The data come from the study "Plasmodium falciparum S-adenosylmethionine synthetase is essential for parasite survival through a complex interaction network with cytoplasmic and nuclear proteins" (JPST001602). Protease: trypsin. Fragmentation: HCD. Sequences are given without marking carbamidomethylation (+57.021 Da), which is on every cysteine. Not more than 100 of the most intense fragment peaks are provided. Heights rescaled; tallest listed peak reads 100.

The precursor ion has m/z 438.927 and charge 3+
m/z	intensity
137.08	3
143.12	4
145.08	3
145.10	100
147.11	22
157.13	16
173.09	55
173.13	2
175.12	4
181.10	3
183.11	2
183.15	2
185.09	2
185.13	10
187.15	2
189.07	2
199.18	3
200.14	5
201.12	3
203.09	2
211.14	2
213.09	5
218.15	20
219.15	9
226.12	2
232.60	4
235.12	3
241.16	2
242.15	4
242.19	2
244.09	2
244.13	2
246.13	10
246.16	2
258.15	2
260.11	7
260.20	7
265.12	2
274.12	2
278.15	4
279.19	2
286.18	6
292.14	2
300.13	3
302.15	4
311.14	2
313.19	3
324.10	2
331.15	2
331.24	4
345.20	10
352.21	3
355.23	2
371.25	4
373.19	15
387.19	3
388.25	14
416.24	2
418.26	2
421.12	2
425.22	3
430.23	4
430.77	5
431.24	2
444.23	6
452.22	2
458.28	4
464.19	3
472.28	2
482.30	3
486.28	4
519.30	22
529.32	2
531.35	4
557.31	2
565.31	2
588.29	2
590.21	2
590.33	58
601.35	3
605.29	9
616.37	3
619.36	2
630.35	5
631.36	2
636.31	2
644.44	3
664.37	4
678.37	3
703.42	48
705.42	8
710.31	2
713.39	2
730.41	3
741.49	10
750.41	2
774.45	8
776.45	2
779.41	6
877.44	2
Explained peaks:
y_1	147.11
y_3 2+	187.15
b_2	242.19
y_2	260.20
b_4	472.28
y_10 2+	601.35
y_5	616.37
y_6-NH3	713.39
y_6	730.41
Candidates:
- LKETLNENLIK | probable
Modifications: none; Theoretical neutral mass: 1313.7555 Da; Share of listed intensity explained: 7%; Measured neutral mass: 1313.759 Da
Looks chimeric with: HPIISALK [z=2] - b_2 235.12, y_3 331.24, y_4 418.26, y_5 531.35, b_6 619.36, y_6 644.44, y_7 741.49